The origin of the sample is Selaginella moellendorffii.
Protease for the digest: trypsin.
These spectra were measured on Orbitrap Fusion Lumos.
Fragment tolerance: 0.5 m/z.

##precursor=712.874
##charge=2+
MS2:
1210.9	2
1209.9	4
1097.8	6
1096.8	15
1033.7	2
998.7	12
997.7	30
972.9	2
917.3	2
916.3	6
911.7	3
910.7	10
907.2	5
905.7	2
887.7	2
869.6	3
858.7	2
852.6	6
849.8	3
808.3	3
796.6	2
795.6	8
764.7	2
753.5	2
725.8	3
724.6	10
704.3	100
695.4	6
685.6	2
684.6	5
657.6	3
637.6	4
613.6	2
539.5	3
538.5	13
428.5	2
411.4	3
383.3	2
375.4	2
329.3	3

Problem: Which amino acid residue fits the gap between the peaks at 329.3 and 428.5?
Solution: For a gap of 99.2, the match is valine (V), with residue mass 99.1.

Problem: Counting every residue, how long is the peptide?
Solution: 13 residues long.

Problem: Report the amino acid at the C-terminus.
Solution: Arginine, R.

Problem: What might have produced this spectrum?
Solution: QSIVSDASVYLSR, probability 99%

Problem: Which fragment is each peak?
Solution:
mz,ion
704.3,precursor-H2O++
997.7,y9
1096.8,y10
538.5,y4
998.7,y9 M+1
910.7,y8
724.6,y6
795.6,y7
1097.8,y10 M+1
684.6,b7-NH3
1209.9,y11
637.6,y5
411.4,b4-NH3
911.7,y8 M+1
539.5,y4 M+1
869.6,b9-H2O
725.8,y6 M+1
329.3,b3
796.6,y7 M+1
375.4,y3
1210.9,y11 M+1
887.7,b9
428.5,b4
613.6,b6-NH3
685.6,b7-NH3 M+1
1033.7,b10-NH3

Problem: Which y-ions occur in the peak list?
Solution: y3, y4, y5, y6, y7, y8, y9, y10 and y11.

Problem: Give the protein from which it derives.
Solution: Acyl-coenzyme A oxidase (SELMODRAFT_442553, D8RTZ2), residues 289 to 301; number of other genes with the same peptide: 1.

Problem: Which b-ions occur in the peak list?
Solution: b3, b4 and b9.